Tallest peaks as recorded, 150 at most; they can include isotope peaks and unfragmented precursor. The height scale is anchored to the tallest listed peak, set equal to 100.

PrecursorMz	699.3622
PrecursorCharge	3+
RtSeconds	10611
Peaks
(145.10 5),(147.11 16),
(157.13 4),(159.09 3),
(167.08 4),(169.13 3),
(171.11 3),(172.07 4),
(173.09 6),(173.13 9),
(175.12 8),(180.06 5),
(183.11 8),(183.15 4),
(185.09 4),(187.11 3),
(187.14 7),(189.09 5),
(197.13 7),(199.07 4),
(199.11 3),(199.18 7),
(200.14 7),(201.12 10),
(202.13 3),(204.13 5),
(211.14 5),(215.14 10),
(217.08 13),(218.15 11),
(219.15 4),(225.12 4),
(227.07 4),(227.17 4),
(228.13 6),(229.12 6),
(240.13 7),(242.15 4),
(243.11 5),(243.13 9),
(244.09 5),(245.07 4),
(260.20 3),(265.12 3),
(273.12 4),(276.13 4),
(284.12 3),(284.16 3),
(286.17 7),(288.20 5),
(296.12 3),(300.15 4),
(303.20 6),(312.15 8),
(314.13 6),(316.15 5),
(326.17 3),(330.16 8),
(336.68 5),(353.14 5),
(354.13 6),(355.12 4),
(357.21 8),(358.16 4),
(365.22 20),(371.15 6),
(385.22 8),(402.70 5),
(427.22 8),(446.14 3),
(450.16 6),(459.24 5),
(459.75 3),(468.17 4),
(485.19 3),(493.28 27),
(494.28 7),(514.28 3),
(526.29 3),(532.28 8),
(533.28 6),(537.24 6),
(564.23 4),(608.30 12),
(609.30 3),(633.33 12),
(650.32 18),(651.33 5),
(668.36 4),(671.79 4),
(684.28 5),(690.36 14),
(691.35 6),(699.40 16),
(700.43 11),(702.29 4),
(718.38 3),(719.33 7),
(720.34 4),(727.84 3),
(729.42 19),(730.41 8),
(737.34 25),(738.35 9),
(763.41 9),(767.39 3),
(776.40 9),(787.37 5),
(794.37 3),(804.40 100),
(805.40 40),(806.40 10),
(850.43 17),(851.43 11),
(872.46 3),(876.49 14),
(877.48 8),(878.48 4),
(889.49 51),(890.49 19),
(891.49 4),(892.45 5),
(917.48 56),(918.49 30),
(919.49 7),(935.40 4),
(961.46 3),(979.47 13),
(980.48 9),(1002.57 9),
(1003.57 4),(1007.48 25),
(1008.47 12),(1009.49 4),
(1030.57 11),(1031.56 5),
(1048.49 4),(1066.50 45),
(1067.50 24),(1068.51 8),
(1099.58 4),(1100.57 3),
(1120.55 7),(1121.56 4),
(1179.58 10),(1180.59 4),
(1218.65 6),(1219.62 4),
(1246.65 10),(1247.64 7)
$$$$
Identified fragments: 147.11 [y1], 172.07 [int(GN)], 183.11 [y3++], 199.18 [int(II-CO)], 200.14 [y2-H2O], 201.12 [y2-NH3], 202.13 [y2-NH3 M+1], 215.14 [int(EI-CO)], 218.15 [y2], 219.15 [y2 M+1], 225.12 [int(EI-H2O)], 227.07 [int(ED-H2O)], 227.17 [int(II)], 228.13 [int(NI)], 229.12 [int(ID)], 243.13 [int(EI)], 244.09 [int(DGA)], 245.07 [int(ED)], 273.12 [int(TGN)], 276.13 [int(GAF)], 312.15 [int(ISE-H2O)], 330.16 [int(ISE)], 336.68 [b6-H2O++], 358.16 [int(IED)], 365.22 [y3], 385.22 [b3], 402.70 [b7++], 459.24 [b8++], 459.75 [b8++ M+1], 493.28 [y5], 494.28 [y5 M+1], 514.28 [b4-H2O], 532.28 [b4], 608.30 [y6], 609.30 [y6 M+1], 633.33 [b5], 690.36 [b6], 719.33 [y7-H2O], 720.34 [y7-H2O M+1], 737.34 [y7], 738.35 [y7 M+1], 776.40 [a7], 787.37 [b7-NH3], 804.40 [b7], 805.40 [b7 M+1], 806.40 [b7 M+2], 850.43 [y8], 851.43 [y8 M+1], 889.49 [a8], 890.49 [a8 M+1], 891.49 [a8 M+2], 917.48 [b8], 918.49 [b8 M+1], 919.49 [b8 M+2], 961.46 [y9-H2O], 979.47 [y9], 980.48 [y9 M+1], 1002.57 [a9], 1003.57 [a9 M+1], 1030.57 [b9], 1048.49 [y10-H2O], 1066.50 [y10], 1067.50 [y10 M+1], 1068.51 [y10 M+2], 1099.58 [b10-H2O], 1100.57 [b10-NH3], 1179.58 [y11], 1218.65 [a11], 1246.65 [b11]
Ranking:
1) RIDFTGNIISEIEDGAFAK 0.99
PTMs: none | Protein: Mimecan (ogna, Q5BLC1) | Organism: Danio rerio | Precursor neutral mass: 2095.065 Da | Order taken from the database: R1-D3, G15-A16

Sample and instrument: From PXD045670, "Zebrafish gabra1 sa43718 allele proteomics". Biological source: Danio rerio. Experimental condition: material: whole brain homogenate. The digest was prepared with trypsin. Analysis was carried out on Q Exactive.